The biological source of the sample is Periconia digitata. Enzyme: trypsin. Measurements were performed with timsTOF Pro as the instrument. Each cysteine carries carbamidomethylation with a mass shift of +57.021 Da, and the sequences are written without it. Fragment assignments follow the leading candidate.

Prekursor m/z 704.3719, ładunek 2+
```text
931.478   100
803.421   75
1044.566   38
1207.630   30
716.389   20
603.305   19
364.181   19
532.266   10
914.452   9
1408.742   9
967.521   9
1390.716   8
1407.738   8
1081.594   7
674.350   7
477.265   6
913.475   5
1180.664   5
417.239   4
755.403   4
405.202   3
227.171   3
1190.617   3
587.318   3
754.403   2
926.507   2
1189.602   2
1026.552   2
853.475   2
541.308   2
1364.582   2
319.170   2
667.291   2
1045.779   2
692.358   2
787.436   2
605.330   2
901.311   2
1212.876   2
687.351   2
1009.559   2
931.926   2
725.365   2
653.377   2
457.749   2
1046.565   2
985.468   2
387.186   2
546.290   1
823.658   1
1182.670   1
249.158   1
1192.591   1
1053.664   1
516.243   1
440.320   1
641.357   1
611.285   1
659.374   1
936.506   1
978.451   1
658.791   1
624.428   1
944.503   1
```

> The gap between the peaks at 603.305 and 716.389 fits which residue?
The difference is 113.084, which corresponds to leucine or isoleucine (L/I), residue mass 113.084.

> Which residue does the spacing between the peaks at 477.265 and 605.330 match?
The gap comes to 128.065. The residue that fits is glutamine (Q), residue mass 128.059.

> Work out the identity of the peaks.
931.478 y8; 803.421 y7; 1044.566 y9; 1207.630 y10; 716.389 y6; 603.305 y5; 364.181 b3; 532.266 y4; 914.452 y8-17; 1408.742 p M+1; 1407.738 p; 674.350 b6-18; 477.265 b4; 913.475 y8-18; 417.239 y3; 1190.617 y10-17; 587.318 b5-18; 1189.602 y10-18; 1026.552 y9-18; 692.358 b6; 787.436 b7-18; 605.330 b5; 387.186 internal-SLAD

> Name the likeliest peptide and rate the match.
#1 SLYIQSLADLER - near certain, 99%